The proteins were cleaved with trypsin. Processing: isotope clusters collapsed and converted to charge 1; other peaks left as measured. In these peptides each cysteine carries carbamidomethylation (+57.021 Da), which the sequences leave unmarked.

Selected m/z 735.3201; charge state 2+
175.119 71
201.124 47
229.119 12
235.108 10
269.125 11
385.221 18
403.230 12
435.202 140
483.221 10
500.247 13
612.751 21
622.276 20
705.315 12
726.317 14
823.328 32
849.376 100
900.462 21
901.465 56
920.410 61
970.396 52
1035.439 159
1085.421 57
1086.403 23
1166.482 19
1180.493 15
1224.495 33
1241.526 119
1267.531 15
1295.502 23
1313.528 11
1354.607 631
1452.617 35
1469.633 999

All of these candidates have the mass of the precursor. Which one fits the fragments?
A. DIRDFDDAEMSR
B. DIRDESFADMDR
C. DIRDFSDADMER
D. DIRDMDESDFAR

C (DIRDFSDADMER).

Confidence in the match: 99%
Fragment assignments:
1469.633 p
1354.607 y11
1035.439 b9
435.202 y3
1241.526 y10
849.376 b7
175.119 y1
920.410 b8
1085.421 y9
970.396 y8
201.124 a2
1224.495 y10-NH3
823.328 y7
612.751 y10-NH3^2
1166.482 b10
385.221 b3
726.317 p-H2O^2
500.247 b4
229.119 b2
235.108 int(FS)
483.221 b4-NH3